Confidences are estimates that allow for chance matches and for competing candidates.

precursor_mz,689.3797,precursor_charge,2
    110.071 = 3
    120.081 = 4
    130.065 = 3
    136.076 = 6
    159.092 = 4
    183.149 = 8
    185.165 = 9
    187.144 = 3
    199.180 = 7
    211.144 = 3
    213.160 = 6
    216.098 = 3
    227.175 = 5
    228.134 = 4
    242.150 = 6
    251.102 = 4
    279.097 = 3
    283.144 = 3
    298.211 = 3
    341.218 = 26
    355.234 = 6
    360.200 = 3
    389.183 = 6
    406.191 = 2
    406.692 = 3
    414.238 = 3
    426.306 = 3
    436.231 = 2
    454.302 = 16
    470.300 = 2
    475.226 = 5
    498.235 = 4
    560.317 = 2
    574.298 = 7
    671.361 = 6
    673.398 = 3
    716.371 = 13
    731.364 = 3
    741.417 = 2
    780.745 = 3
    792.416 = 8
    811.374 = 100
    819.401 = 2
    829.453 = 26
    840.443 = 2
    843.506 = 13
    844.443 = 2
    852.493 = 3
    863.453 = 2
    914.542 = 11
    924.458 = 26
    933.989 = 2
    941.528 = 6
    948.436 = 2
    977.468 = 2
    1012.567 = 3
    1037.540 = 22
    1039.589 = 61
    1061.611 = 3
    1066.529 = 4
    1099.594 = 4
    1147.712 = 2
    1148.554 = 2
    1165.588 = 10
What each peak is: 811.374 = y6; 341.218 = b3; 924.458 = y7; 1037.540 = y8; 454.302 = b4; 185.165 = a2; 183.149 = IP-CO internal; 574.298 = y9-H2O++; 199.180 = II-CO internal; 136.076 = immonium Y; 242.150 = IQ internal; 213.160 = b2; 355.234 = IQI internal; 227.175 = II internal; 120.081 = immonium F; 251.102 = YD-CO internal; 211.144 = IP internal; 279.097 = YD internal; 426.306 = a4; 406.191 = y6++; 436.231 = y3
Likeliest peptide: VIQIIPYDFNR
Estimated probability: 0.99
Other contenders: none in contention
Modified residues: none
Chemical formula: C65H100N16O17
Matched intensity: 51%
Bonds covered: 5 of 10
Protein match: Receptor-type tyrosine-protein phosphatase epsilon (PTPRE, P23469)
Species: Homo sapiens

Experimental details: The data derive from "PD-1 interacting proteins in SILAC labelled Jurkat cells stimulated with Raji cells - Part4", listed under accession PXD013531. Source organism: Homo sapiens. Jurkat-PD-1-OST cells mixed with SILAC heavy (Lys8/Arg10) Raji cells plus SEE, lysed in n-dodecyl-β-maltoside, Strep-Tactin affinity purification, trypsin digestion; Orbitrap Fusion Lumos HCD data-dependent acquisition. Experimental condition: strain: Jurkat T cells with heavy-labelled Raji B cells; material: PD-1-OST affinity-purified complexes from cell lysate; extract: Strep-Tactin affinity purification. Digestion of the proteins employed trypsin. The instrument was Orbitrap Fusion Lumos. Multiply charged fragments may be listed at their singly charged m/z, since the data were charge-deconvoluted.